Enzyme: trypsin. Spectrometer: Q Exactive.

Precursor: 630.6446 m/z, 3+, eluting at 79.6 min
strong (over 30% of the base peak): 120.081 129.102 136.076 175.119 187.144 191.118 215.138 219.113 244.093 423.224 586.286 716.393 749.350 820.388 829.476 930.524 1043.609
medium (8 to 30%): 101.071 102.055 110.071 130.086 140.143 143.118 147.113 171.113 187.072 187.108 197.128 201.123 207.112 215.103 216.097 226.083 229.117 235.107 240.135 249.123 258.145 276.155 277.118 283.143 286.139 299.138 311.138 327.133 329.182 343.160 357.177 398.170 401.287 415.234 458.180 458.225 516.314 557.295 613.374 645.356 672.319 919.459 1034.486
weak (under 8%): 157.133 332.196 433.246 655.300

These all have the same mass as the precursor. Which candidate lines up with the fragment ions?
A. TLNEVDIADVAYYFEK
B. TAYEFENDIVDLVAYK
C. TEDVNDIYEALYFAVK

Answer: A

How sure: 99%
Peak labels: 120.081 = Imm-F; 136.076 = Imm-Y; 187.144 = a2; 820.388 = y6; 423.224 = y3; 129.102 = y1-18; 215.138 = b2; 749.350 = y5; 586.286 = y4; 244.093 = internal NE; 672.319 = b6; 147.113 = y1; 201.123 = internal EV-28; 258.145 = y2-18; 276.155 = y2; 187.108 = internal VD-28; 327.133 = internal YY; 299.138 = internal YY-28; 235.107 = internal AY; 343.160 = internal NEV; 286.139 = internal ADV; 458.225 = b4; 283.143 = internal YF-28; 329.182 = b3; 398.170 = internal AYY; 130.086 = y1-17; 277.118 = internal FE; 207.112 = internal AY-28; 143.118 = internal VA-28; 197.128 = b2-18; 1034.486 = y8; 216.097 = internal NE-28; 229.117 = internal EV; 557.295 = b5; 249.123 = internal FE-28; 226.083 = internal NE-18; 102.055 = Imm-E; 215.103 = internal VD; 171.113 = internal VA; 311.138 = internal YF; 357.177 = internal LNE; 919.459 = y7; 187.072 = internal AD; 655.300 = b6-17